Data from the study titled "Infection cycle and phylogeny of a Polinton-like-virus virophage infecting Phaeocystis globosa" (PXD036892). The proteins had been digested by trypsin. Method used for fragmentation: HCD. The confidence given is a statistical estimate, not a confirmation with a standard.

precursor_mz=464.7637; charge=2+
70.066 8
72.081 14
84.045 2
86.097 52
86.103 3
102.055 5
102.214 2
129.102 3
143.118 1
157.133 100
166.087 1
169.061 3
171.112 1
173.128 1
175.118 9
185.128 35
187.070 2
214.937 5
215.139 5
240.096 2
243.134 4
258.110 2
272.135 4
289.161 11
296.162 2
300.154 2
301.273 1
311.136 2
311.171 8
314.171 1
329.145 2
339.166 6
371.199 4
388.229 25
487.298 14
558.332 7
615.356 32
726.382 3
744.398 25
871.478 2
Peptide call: ALEGAVVNR (prob. 99%)
Elemental formula: C39H69N13O13
Precursor mass error: -1.0 ppm
Precursor neutral mass: 927.513 Da
Residues whose order the peaks leave open: A1-L2
Peak assignments:
- 72.08: imm(V)
- 84.05: imm(E-H2O)
- 86.10: imm(L/I)
- 102.06: imm(E)
- 143.12: AV-CO internal
- 157.13: a2
- 169.06: EG-H2O internal
- 171.11: AV internal
- 175.12: y1
- 185.13: b2
- 187.07: EG internal
- 215.14: LE-CO internal
- 240.10: EGA-H2O internal
- 243.13: LE internal
- 258.11: EGA internal
- 272.14: y2-NH3
- 289.16: y2
- 296.16: b3-H2O
- 300.15: LEG internal
- 314.17: b3
- 388.23: y3
- 487.30: y4
- 558.33: y5
- 615.36: y6
- 726.38: y7-H2O
- 744.40: y7